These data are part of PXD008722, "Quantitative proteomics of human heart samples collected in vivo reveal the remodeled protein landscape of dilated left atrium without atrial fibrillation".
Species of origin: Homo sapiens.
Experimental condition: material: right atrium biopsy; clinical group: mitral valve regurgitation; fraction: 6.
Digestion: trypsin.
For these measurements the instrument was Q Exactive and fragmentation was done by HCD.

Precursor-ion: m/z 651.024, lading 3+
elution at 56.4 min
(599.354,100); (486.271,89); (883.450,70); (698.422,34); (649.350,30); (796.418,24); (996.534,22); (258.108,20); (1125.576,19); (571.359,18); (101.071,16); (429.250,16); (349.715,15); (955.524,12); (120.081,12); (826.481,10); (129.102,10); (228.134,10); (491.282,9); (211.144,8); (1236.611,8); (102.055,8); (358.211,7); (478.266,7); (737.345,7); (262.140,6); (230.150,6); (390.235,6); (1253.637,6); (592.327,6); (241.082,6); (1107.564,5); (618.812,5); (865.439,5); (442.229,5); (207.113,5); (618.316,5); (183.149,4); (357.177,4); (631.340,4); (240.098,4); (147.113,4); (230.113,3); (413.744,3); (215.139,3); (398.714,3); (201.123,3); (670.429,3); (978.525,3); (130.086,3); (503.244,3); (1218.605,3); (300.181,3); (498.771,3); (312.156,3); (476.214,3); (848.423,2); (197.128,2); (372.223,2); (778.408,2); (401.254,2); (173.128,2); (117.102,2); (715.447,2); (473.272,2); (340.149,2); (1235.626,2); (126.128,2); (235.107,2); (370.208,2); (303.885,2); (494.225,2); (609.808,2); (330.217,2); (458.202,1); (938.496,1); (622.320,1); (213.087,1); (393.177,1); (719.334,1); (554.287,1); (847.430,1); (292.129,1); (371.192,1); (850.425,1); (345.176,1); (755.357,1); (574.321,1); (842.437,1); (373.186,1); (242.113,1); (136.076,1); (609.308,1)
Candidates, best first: no confident match